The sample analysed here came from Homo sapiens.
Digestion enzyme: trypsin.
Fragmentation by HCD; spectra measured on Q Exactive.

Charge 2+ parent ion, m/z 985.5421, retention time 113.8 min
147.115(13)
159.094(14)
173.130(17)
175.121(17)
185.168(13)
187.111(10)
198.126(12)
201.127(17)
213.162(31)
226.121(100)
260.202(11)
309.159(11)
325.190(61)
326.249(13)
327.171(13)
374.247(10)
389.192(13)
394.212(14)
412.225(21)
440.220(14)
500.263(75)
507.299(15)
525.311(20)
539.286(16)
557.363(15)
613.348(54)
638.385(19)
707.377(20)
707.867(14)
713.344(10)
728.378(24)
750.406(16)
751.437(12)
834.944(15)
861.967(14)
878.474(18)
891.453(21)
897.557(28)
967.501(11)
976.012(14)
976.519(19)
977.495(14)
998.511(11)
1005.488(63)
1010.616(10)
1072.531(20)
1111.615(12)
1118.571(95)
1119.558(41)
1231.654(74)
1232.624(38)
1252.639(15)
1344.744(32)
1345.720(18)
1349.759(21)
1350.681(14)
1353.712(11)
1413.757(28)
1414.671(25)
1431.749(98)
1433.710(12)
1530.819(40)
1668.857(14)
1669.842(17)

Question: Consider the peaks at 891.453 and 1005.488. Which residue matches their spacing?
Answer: The distance between the peaks is 114.035, which fits the residue mass of asparagine (N), 114.043.

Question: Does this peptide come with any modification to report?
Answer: No, none to report.

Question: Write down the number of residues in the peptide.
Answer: 17 amino acid residues.

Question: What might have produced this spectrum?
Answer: DVPQVSLIINYDLPNNR
Estimated probability: 90%

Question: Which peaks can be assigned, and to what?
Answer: internal-SL-CO 173.130, y(1) 175.121, a(2) 187.111, internal-PQ-CO 198.126, internal-SL 201.127, internal-PQ 226.121, internal-VPQ 325.190, a(4) 412.225, b(4) 440.220, y(4) 500.263, internal-PQVSL 525.311, b(5) 539.286, y(5) 613.348, y(12)-H2O++ 707.377, y(12)-NH3++ 707.867, y(6) 728.378, y(15)++ 878.474, y(7) 891.453, precursor-H2O++ 976.519, y(8) 1005.488, y(9) 1118.571, y(10) 1231.654, y(11) 1344.744, y(12)-H2O 1413.757, y(12) 1431.749, y(13) 1530.819

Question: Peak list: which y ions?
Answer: y1, y4, y5, y6, y7, y8, y9, y10, y11, y12, y13 and y15.

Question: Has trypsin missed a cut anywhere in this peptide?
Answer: No missed cleavages.

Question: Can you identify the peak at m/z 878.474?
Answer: m/z 878.474 is labelled y(15)++, which refers to the last 15 residues (PQVSLIINYDLPNNR), charge 2+.

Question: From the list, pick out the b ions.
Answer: b4 and b5.